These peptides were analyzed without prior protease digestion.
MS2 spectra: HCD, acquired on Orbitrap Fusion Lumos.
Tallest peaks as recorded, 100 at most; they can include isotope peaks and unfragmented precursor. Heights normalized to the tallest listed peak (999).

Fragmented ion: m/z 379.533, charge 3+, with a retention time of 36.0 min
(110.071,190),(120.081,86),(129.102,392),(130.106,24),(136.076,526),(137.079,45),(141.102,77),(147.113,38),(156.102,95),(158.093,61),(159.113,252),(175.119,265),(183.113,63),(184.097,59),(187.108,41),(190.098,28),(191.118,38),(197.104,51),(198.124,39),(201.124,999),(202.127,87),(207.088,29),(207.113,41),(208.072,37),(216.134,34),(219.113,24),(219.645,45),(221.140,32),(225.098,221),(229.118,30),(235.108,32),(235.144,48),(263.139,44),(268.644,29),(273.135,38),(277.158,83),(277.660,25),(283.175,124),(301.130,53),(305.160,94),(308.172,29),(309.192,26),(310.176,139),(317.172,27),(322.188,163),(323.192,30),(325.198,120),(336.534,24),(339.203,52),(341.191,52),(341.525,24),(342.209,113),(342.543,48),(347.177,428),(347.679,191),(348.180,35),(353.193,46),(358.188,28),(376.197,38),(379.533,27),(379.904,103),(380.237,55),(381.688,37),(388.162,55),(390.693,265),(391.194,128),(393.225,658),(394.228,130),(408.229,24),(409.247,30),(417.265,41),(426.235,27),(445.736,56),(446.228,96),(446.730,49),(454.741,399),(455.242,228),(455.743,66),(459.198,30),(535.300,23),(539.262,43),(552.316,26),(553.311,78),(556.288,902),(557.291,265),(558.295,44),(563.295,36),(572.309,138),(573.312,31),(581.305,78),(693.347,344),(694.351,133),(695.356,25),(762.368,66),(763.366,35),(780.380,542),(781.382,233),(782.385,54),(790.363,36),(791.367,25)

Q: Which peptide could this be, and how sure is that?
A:
1. DIKSHYAFR (confidence 0.99)

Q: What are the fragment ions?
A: y1 (175.119); y2 (322.188); y3 (393.225); y4 (556.288); y5 (693.347); y5 2+ (347.177); y6 (780.380); y6 2+ (390.693); y7 2+ (454.741); y8 3+ (341.191); b2 (229.118); b5 (581.305); y1-NH3 (158.093); y2-NH3 (305.160); y3-NH3 (376.197); y4-NH3 (539.262); y6-H2O (762.368); y6-H2O 2+ (381.688); y7-H2O 2+ (445.736); y7-NH3 2+ (446.228); b3-H2O (339.203); b4-H2O (426.235); b5-H2O (563.295); a2 (201.124); a5 (553.311); parent 3+ (379.533); AF-CO internal (191.118); SH-CO internal (197.104); KS-H2O internal (198.124); SH-H2O internal (207.088); YA-CO internal (207.113); KS internal (216.134); AF internal (219.113); SH internal (225.098); YA internal (235.108); HY-CO internal (273.135); HY internal (301.130); KSH internal (353.193); SHY internal (388.162); SHYA internal (459.198); immonium H (110.071); immonium F (120.081); immonium Y (136.076); immonium Y M+1 (137.079); a2 M+1 (202.127); y2 M+1 (323.192); y8 3+ M+1 (341.525); y5 2+ M+1 (347.679); y5 2+ M+2 (348.180); y6 2+ M+1 (391.194); y3 M+1 (394.228); y7-NH3 2+ M+1 (446.730); y7 2+ M+1 (455.242); y7 2+ M+2 (455.743); y4 M+1 (557.291); y4 M+2 (558.295); y5 M+1 (694.351); y5 M+2 (695.356); y6-H2O M+1 (763.366); y6 M+1 (781.382); y6 M+2 (782.385)